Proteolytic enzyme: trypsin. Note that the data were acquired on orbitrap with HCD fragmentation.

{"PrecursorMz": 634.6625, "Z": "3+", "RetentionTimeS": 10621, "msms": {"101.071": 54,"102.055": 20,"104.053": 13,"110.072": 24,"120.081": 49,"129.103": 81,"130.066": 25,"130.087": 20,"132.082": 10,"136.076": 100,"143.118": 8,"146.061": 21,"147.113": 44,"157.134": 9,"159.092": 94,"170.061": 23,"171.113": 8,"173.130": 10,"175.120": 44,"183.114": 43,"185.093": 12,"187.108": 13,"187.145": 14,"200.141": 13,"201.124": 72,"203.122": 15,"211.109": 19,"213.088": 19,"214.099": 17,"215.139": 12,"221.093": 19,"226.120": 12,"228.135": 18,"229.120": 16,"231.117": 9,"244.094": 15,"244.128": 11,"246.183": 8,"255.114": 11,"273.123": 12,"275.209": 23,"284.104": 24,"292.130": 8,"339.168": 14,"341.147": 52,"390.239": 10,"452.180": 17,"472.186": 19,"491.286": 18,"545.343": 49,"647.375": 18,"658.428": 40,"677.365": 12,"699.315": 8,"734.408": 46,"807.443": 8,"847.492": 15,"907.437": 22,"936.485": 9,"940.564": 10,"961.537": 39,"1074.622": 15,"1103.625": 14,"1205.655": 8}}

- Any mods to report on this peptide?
  No reportable modification.

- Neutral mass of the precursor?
  1900.966 Da, from (m/z − 1.00728) × 3.

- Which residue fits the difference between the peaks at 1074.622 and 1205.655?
  A gap of 131.033 fits methionine (M), residue mass 131.040.

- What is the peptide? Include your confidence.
  EVQPDQMINISGSLDKK, 0.99

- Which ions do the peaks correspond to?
  129.103 [y1-H2O], 201.124 [a2], 101.071 [imm Q], 341.147 [QPD internal], 734.408 [y7], 147.113 [y1], 961.537 [y9], 275.209 [y2], 130.087 [y1-NH3], 102.055 [a1], 211.109 [b2-H2O], 472.186 [PDQM internal], 647.375 [y6], 229.120 [b2], 1074.622 [y10], 847.492 [y8], 339.168 [b3-H2O], 187.108 [y3-NH3^2+], 104.053 [imm M], 390.239 [y3], 699.315 [PDQMIN internal], 1205.655 [y11]

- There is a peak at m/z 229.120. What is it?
  You are looking at b2 at m/z 229.120, which corresponds to the first 2 residues (EV), charge 1+.

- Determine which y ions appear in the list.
  y1, y2, y3, y6, y7, y8, y9, y10 and y11.

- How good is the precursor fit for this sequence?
  From the calculated m/z, 634.6594, an error of +4.9 ppm follows.